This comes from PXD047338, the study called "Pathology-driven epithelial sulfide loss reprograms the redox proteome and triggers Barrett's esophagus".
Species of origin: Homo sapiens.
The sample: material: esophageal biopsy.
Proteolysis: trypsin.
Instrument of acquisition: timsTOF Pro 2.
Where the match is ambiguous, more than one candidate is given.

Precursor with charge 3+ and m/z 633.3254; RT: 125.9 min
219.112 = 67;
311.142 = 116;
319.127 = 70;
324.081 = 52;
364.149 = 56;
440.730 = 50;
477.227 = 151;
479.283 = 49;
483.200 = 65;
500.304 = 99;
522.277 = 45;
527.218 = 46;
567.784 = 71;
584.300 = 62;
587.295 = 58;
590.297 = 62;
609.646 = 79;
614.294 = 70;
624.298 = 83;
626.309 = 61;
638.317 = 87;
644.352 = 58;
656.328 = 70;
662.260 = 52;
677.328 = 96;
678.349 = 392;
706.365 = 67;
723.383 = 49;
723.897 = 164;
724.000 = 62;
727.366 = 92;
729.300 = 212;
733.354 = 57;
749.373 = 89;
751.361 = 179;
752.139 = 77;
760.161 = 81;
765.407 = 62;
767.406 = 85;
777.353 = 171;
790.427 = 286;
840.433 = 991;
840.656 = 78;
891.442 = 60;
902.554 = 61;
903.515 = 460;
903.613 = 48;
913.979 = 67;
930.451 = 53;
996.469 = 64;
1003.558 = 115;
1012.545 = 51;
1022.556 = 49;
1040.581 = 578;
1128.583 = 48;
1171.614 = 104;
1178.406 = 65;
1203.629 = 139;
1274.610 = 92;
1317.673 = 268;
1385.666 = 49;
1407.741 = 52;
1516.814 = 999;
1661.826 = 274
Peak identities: 790.427 is y7; 903.515 is y8; 1040.581 is y9; 1203.629 is y10; 723.383 is y12^2; 1516.814 is y13; 840.433 is y14^2; 913.979 is y15^2; 609.646 is y15^3; 219.112 is b2; 1022.556 is y9-18; 1661.826 is y14-18; 677.328 is b6-18; 364.149 is internal YAE
Potential peptides: {"AFYAELYHIISSNLEK": "almost certain, 99%"}
Mods: none; Precursor mass error: -4.1 ppm; Backbone bonds with an ion: 8 of 15; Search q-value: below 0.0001; Observed mass: 1896.954 Da